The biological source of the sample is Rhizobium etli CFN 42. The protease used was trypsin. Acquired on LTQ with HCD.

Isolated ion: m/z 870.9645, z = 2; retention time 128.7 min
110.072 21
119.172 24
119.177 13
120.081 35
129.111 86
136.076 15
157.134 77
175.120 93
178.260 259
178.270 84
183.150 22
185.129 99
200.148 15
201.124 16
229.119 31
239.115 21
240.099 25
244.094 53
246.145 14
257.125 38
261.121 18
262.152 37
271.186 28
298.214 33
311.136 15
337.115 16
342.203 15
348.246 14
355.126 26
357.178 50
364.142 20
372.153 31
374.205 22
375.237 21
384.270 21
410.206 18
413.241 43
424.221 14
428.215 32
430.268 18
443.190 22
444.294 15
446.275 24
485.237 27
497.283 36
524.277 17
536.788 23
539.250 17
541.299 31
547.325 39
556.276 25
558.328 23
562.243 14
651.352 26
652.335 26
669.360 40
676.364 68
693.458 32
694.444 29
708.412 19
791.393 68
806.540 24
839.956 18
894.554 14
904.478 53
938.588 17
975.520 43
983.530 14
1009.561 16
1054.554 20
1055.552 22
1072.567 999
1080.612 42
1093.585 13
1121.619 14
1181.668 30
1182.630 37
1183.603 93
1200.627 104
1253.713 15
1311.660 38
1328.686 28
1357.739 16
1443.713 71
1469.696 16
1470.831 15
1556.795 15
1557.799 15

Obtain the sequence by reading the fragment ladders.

Precursor (2+) at m/z 870.9645: neutral mass 1739.914 Da.

y ladder, read from the C-terminal end, beginning with water plus a proton (19.018):
y1 175.120: +156.102 = R
y2 262.152: +87.032 = S
y3 375.237: +113.085 = L/I
y4 446.275: +71.038 = A
y5 547.325: +101.050 = T
y6 676.364: +129.039 = E
y7 791.393: +115.029 = D
y8 904.478: +113.085 = L/I
y9 975.520: +71.042 = A
y10 1072.567: +97.047 = P
y11 1200.627: +128.060 = Q
y12 1328.686: +128.059 = Q
y13 1443.713: +115.027 = D
y14 1556.795: +113.082 = L/I
Gap from the last y ion to MH+: 184.13 = possibly A + L/I (order not shown)

The b series goes from the N-terminus, and its starting value is a proton (1.007):
b2 185.129: +184.122 = possibly A + L/I (order not shown)
b3 298.214: +113.085 = L/I
b4 413.241: +115.027 = D
b5 541.299: +128.058 = Q
b6 669.360: +128.061 = Q

These singly charged ions give only part of the sequence: (184.122 Da)LDQQPALDETALSR. L is written for L/I.

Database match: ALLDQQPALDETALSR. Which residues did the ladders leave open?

- AL: calculated 184.121, observed 184.122
Calculated mass 1739.905 Da; observed 1739.914 Da.

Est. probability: 99%
Assigned peaks:
ion	m/z
y10+	1072.567
y11+	1200.627
b2+	185.129
y1+	175.120
y11-NH3+	1183.603
a2+	157.134
y13+	1443.713
y6+	676.364
y7+	791.393
DQ internal	244.094
y8+	904.478
LDQ internal	357.178
b4+	413.241
y9+	975.520
b6+	669.360
y5+	547.325
QQ internal	257.125
y12-NH3+	1311.660
y2+	262.152
b3+	298.214
b5+	541.299
LD internal	229.119
DQQ internal	372.153
y12+	1328.686
LDQQ internal	485.237
b6-NH3+	652.335
b6-H2O+	651.352
y4+	446.275
y10++	536.788
y10-NH3+	1055.552
y3+	375.237
y10-H2O+	1054.554
b5-NH3+	524.277
LS internal	201.124
y14+ isotope	1557.799
LLD internal	342.203
y14+	1556.795